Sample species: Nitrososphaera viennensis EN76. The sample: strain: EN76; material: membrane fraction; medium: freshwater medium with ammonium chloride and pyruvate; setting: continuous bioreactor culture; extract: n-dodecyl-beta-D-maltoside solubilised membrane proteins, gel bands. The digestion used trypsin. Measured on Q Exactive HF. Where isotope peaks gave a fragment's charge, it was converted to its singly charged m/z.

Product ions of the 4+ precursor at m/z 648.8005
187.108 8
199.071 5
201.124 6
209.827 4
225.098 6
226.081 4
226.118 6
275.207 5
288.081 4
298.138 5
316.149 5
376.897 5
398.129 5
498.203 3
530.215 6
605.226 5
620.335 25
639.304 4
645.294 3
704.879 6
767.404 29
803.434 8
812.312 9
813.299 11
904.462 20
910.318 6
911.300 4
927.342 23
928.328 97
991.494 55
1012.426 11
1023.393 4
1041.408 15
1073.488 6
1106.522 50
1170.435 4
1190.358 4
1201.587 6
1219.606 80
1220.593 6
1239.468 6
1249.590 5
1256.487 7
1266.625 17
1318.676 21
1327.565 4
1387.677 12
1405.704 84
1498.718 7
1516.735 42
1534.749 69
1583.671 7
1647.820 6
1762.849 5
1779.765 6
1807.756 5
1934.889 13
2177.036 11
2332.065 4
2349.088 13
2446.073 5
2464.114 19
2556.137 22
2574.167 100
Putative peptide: QNGDN(deam)KGDDIESVLDSHFGSSNKK
Confidence: 50%
Not ruled out: QN(deam)GDNKGDDIESVLDSHFGSSNKK (confidence 30%)
Too few site-determining ions to place the modification firmly.
What each peak is (first sequence): 275.207 y2; 620.335 y6; 767.404 y7; 904.462 y8; 991.494 y9; 1106.522 y10; 1219.606 y11; 1318.676 y12; 1405.704 y13; 1534.749 y14; 1647.820 y15; 1762.849 y16; 1934.889 y18; 2464.114 y23; 2446.073 b23; 1201.587 y11-H2O; 1516.735 y14-H2O; 2332.065 y22-H2O; 225.098 b2-H2O; 226.081 b2-NH3; 398.129 b4-NH3; 812.312 b8-H2O; 813.299 b8-NH3; 927.342 b9-H2O; 928.328 b9-NH3; 1041.408 b10-NH3; 1583.671 b15-H2O; 1807.756 b17-H2O; 187.108 SV internal; 288.081 GDN(deam) internal; 298.138 ESV-H2O internal; 316.149 ESV internal